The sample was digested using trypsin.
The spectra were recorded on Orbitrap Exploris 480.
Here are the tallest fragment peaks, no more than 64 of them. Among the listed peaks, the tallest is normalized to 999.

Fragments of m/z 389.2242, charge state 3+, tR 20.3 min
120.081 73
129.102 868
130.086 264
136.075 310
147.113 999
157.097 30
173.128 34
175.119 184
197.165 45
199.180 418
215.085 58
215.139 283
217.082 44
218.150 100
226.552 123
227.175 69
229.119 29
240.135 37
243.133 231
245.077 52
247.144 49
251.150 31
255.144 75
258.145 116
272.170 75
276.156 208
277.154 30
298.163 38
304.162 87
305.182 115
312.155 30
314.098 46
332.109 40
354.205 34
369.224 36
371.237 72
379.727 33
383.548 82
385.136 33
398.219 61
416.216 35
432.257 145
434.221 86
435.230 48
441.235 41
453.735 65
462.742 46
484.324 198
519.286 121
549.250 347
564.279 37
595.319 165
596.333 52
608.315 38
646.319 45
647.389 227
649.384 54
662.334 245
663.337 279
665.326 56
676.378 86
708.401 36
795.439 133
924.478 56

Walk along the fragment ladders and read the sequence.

Precursor at m/z 389.2242 and 3+, hence neutral mass 1164.651 Da.

y ladder as read from the C-terminus, with water plus a proton (19.018) as the base:
y1 175.119: +156.101 = R
y2 304.162: +129.043 = E
y3 432.257: +128.095 = K
y4 595.319: +163.062 = Y
y5 708.401: +113.082 = L/I
y6 795.439: +87.038 = S
y7 924.478: +129.039 = E
Step from the last y ion to MH+: 241.18 = a gap (could be K + L/I, in either order)

Sequence with mass gaps: <241.18>ESLYKER. Each L may be isoleucine.

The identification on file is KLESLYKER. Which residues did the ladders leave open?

KL accounts for the 241.18 gap (calc. 241.179).
Calculated mass 1164.650 Da; observed 1164.651 Da.

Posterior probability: 99%
Fragment matches:
y1+: 175.119
y2+: 304.162
y3+: 432.257
y4+: 595.319
y4++: 298.163
y5+: 708.401
y6+: 795.439
y6++: 398.219
y7+: 924.478
y7++: 462.742
y8++: 519.286
y7-H2O++: 453.735
b3-NH3+: 354.205
b4-NH3+: 441.235
parent-NH3+++: 383.548
immonium Y: 136.075